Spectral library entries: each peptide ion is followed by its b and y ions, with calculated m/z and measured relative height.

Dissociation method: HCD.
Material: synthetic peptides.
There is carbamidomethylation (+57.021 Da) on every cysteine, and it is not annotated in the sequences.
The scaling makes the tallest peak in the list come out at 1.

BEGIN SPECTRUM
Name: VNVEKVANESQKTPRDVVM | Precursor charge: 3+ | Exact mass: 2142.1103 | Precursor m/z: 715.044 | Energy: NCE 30
m/e | Intensity | label
:--- | :--- | :---
150.058 | 0.30 | y1
214.119 | 1.00 | b2
249.127 | 0.09 | y2
313.187 | 0.24 | b3
409.215 | 0.02 | y7++
442.230 | 0.12 | b4
473.263 | 0.08 | y8++
492.261 | 0.03 | b9++
535.777 | 0.02 | b10++
537.292 | 0.02 | y9++
570.325 | 0.05 | b5
580.808 | 0.15 | y10++
599.807 | 0.02 | b11++
619.323 | 0.02 | y5
645.330 | 0.04 | y11++
663.854 | 0.03 | b12++
669.393 | 0.12 | b6
702.351 | 0.06 | y12++
714.378 | 0.10 | b13++
716.376 | 0.52 | y6
737.870 | 0.28 | y13++
740.430 | 0.06 | b7
787.404 | 0.40 | y14++
817.424 | 0.44 | y7
851.451 | 0.42 | y15++
854.473 | 0.03 | b8
898.469 | 0.09 | b16++
915.973 | 0.52 | y16++
945.519 | 0.22 | y8
948.003 | 0.16 | b17++
965.507 | 0.37 | y17++
983.516 | 0.08 | b9
997.537 | 0.18 | b18++
1022.528 | 0.11 | y18++
1070.548 | 0.03 | b10
1073.577 | 0.05 | y9
1160.609 | 0.05 | y10
1198.606 | 0.03 | b11
1403.695 | 0.02 | y12
1474.732 | 0.03 | y13
END SPECTRUM

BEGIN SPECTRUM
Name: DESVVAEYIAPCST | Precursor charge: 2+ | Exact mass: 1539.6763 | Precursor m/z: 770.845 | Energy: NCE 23
m/e | Intensity | label
:--- | :--- | :---
120.066 | 0.08 | y1
207.098 | 0.08 | y2
245.077 | 0.11 | b2
332.109 | 0.04 | b3
367.128 | 0.05 | y3
431.177 | 0.13 | b4
464.181 | 1.00 | y4
530.246 | 0.12 | b5
535.218 | 0.50 | y5
601.283 | 0.07 | b6
730.325 | 0.13 | b7
811.365 | 0.27 | y7
893.389 | 0.08 | b8
1006.473 | 0.13 | b9
1011.445 | 0.05 | y9
1077.510 | 0.09 | b10
END SPECTRUM

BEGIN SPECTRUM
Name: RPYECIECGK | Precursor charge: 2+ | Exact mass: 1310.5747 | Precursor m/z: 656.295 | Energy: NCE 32
m/e | Intensity | label
:--- | :--- | :---
147.113 | 0.40 | y1
204.134 | 0.71 | y2
254.161 | 0.09 | b2
353.652 | 0.07 | b5++
364.165 | 0.96 | y3
410.195 | 0.03 | b6++
417.224 | 0.06 | b3
474.716 | 0.06 | b7++
493.208 | 0.22 | y4
546.267 | 0.19 | b4
554.731 | 0.02 | b8++
578.244 | 0.12 | y9++
606.292 | 0.09 | y5
706.298 | 0.36 | b5
766.322 | 0.07 | y6
819.382 | 0.40 | b6
895.365 | 0.04 | y7
948.424 | 1.00 | b7
1058.428 | 0.05 | y8
1108.455 | 0.30 | b8
1155.481 | 0.24 | y9
1165.476 | 0.32 | b9
END SPECTRUM